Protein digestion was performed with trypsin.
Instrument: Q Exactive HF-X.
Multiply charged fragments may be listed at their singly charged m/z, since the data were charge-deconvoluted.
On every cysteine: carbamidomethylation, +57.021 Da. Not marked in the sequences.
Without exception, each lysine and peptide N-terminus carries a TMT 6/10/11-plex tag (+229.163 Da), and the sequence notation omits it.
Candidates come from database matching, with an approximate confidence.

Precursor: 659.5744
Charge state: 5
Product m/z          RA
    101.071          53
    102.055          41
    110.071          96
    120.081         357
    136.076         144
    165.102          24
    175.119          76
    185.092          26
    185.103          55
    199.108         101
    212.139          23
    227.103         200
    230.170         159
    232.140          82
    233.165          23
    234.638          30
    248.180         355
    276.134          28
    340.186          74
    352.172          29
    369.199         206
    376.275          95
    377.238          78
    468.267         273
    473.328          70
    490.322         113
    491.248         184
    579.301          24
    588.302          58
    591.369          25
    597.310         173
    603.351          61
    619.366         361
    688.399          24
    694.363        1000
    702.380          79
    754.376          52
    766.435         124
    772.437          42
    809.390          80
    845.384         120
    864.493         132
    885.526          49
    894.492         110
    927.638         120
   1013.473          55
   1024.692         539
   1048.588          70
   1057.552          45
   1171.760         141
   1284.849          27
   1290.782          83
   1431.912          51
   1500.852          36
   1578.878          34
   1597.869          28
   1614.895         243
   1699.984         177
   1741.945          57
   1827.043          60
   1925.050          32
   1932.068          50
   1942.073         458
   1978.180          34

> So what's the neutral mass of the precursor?
The expression (m/z − 1.00728) × 5 evaluates to 3292.836 Da.

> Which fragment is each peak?
- 1024.69: y_5
- 120.08: imm. F
- 491.25: b_2
- 230.17: tag ion
- 1171.76: y_6
- 927.64: y_4
- 845.38: b_5
- 376.28: y_1
- 340.19: int(PEL)
- 473.33: y_2
- 588.30: b_3
- 1013.47: b_7
- 1431.91: y_8
- 102.06: imm. E
- 1284.85: y_7
- 591.37: y_12(3+)

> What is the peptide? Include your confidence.
TCPPCPAPELLGGPSVFLFPPKPK (0.99)

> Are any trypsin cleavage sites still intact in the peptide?
None.

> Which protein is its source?
Immunoglobulin gamma-1 heavy chain (P0DOX5), residues 227 to 250 (other genes whose proteins hold it: 1).

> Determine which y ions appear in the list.
y1, y2, y4, y5, y6, y7, y8 and y12.